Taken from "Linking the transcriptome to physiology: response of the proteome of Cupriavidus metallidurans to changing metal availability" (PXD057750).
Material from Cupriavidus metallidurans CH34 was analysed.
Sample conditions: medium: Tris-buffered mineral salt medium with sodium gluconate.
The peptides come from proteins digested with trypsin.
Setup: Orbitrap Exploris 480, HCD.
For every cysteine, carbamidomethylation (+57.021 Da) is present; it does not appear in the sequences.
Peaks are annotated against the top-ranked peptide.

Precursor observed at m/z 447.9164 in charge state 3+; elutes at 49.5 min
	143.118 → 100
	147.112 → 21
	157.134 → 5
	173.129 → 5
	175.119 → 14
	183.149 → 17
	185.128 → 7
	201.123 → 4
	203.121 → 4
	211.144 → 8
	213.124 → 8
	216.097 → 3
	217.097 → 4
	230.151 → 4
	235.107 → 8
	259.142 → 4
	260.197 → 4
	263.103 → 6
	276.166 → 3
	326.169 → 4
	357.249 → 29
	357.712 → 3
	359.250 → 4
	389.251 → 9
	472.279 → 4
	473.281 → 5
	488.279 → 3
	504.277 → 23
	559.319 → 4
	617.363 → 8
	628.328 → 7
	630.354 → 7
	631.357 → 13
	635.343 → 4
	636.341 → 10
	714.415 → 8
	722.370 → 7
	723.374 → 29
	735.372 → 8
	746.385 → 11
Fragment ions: 175.119 y1 +R, 276.166 y2 +T, 389.251 y3 +L, 504.277 y4 +D, 617.363 y5 +L, 714.415 y6 +P, 357.712 y6++, 185.128 b2 +IA, 628.328 b6, 259.142 y2-NH3, 157.134 a2, 326.169 PLD internal
Top candidate: IAKDEAPLDLTR
Probability: 0.99
Modifications: none
Molecular formula: C58H100N16O20
Calculated monoisotopic mass: 1340.7300 Da
Share of listed intensity explained: 22%
Backbone bonds with an ion: 7 of 11
Observed mass: 1340.727 Da
Order not fixed by the main ion series: I1-A2, K3-A6